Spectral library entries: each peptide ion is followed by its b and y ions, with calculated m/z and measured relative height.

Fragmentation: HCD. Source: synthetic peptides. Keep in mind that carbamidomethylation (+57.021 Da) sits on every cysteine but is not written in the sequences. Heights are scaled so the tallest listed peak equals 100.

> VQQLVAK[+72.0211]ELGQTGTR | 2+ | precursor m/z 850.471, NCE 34
#1 175.119  22 [y1]
#2 228.134  42 [b2]
#3 276.167  4 [y2]
#4 333.188  7 [y3]
#5 356.193  45 [b3]
#6 434.236  12 [y4]
#7 469.277  20 [b4]
#8 562.294  6 [y5]
#9 568.345  6 [b5]
#10 619.316  32 [y6]
#11 732.400  24 [y7]
#12 861.442  35 [y8]
#13 1061.559  37 [y9]
#14 1132.596  100 [y10]
#15 1231.664  62 [y11]
#16 1344.748  29 [y12]
#17 1472.807  18 [y13]

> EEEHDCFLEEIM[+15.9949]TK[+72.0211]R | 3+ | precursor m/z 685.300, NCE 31
#1 175.119  47 [y1]
#2 259.092  14 [b2]
#3 263.101  7 [b4^2]
#4 312.163  38 [y4^2]
#5 368.705  8 [y5^2]
#6 375.235  9 [y2]
#7 400.629  1 [b6^2]
#8 476.283  58 [y3]
#9 525.194  1 [b4]
#10 554.289  10 [y8^2]
#11 623.318  100 [y4]
#12 640.221  5 [b5]
#13 707.839  7 [y10^2]
#14 736.402  44 [y5]
#15 865.445  35 [y6]
#16 994.487  63 [y7]
#17 1107.571  4 [y8]
#18 1254.640  2 [y9]
#19 1529.697  1 [y11]

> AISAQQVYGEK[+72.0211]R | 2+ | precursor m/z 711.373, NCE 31
#1 175.119  100 [y1]
#2 185.128  28 [b2]
#3 272.160  44 [b3]
#4 343.198  9 [b4]
#5 375.235  5 [y2]
#6 561.299  34 [y4]
#7 575.796  2 [y9^2]
#8 599.315  25 [b6]
#9 619.312  7 [y10^2]
#10 675.854  2 [y11^2]
#11 724.362  53 [y5]
#12 823.431  43 [y6]
#13 918.468  15 [b9]
#14 951.489  19 [y7]
#15 1047.510  5 [b10]
#16 1079.548  13 [y8]
#17 1150.585  2 [y9]
#18 1237.617  14 [y10]

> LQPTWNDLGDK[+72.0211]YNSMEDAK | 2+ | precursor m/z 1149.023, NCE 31
#1 147.113  18 [y1]
#2 218.150  26 [y2]
#3 242.150  70 [b2]
#4 333.177  26 [y3]
#5 440.250  4 [b4]
#6 462.219  26 [y4]
#7 593.260  19 [y5]
#8 626.330  5 [b5]
#9 680.292  20 [y6]
#10 740.373  2 [b6]
#11 779.341  2 [y13^2]
#12 794.335  35 [y7]
#13 809.381  1 [b13^2]
#14 855.400  2 [b7]
#15 918.417  1 [b15^2]
#16 929.402  11 [y15^2]
#17 957.398  22 [y8]
#18 968.484  1 [b8]
#19 979.925  1 [y16^2]
#20 1025.505  1 [b9]
#21 1028.452  100 [y17^2]
#22 1040.452  1 [b17^2]
#23 1092.481  1 [y18^2]
#24 1157.514  20 [y9]
#25 1272.541  6 [y10]
#26 1329.563  51 [y11]
#27 1442.647  23 [y12]
#28 1503.711  1 [b12]
#29 1557.674  11 [y13]
#30 1671.717  21 [y14]
#31 1704.786  1 [b14]
#32 1857.796  6 [y15]
#33 1958.844  2 [y16]

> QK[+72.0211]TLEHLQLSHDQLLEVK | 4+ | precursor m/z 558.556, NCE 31
#1 147.113  100 [y1]
#2 246.181  87 [y2]
#3 272.160  5 [b4^2]
#4 329.182  12 [b2]
#5 375.224  9 [y3]
#6 405.211  7 [b6^2]
#7 430.230  16 [b3]
#8 461.753  14 [b7^2]
#9 463.249  3 [b11^3]
#10 474.937  1 [y12^3]
#11 488.308  14 [y4]
#12 491.272  9 [y8^2]
#13 501.591  7 [b12^3]
#14 520.623  18 [y13^3]
#15 525.783  2 [b8^2]
#16 534.788  17 [y9^2]
#17 544.278  4 [b13^3]
#18 563.637  7 [y14^3]
#19 581.972  8 [b14^3]
#20 591.330  1 [y10^2]
#21 601.332  41 [y15^3]
#22 635.014  59 [y16^3]
#23 655.359  26 [y11^2]
#24 672.356  2 [b5]
#25 694.370  17 [b11^2]
#26 701.720  2 [y17^3]
#27 711.901  11 [y12^2]
#28 780.431  17 [y13^2]
#29 809.415  7 [b6]
#30 815.913  2 [b13^2]
#31 844.477  15 [y7]
#32 844.952  6 [y14^2]
#33 872.455  5 [b14^2]
#34 922.499  8 [b7]
#35 981.536  3 [y8]
#36 993.518  1 [b16^2]
#37 1050.558  1 [b8]
#38 1068.568  5 [y9]
#39 1181.652  1 [y10]
#40 1309.711  1 [y11]
#41 1422.795  1 [y12]

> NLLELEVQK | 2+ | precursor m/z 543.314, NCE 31
#1 147.113  77 [y1]
#2 228.134  63 [b2]
#3 275.171  27 [y2]
#4 341.218  21 [b3]
#5 374.240  37 [y3]
#6 470.261  15 [b4]
#7 503.282  44 [y4]
#8 616.366  44 [y5]
#9 712.388  3 [b6]
#10 745.409  57 [y6]
#11 858.493  100 [y7]

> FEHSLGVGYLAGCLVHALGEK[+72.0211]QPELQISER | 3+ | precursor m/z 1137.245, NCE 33
#1 175.119  84 [y1]
#2 304.162  12 [y2]
#3 391.194  18 [y3]
#4 414.177  65 [b3]
#5 501.209  44 [b4]
#6 504.278  15 [y4]
#7 614.293  24 [b5]
#8 632.336  14 [y5]
#9 671.315  26 [b6]
#10 745.420  19 [y6]
#11 770.383  33 [b7]
#12 903.971  21 [y15^2]
#13 971.516  100 [y8]
#14 1099.574  56 [y9]
#15 1156.081  15 [b21^2]
#16 1174.589  15 [b11]
#17 1299.690  45 [y10]
#18 1398.721  16 [y25^2]
#19 1428.733  20 [y11]
#20 1485.754  69 [y12]
#21 1598.838  62 [y13]
#22 1669.875  45 [y14]
#23 1806.934  37 [y15]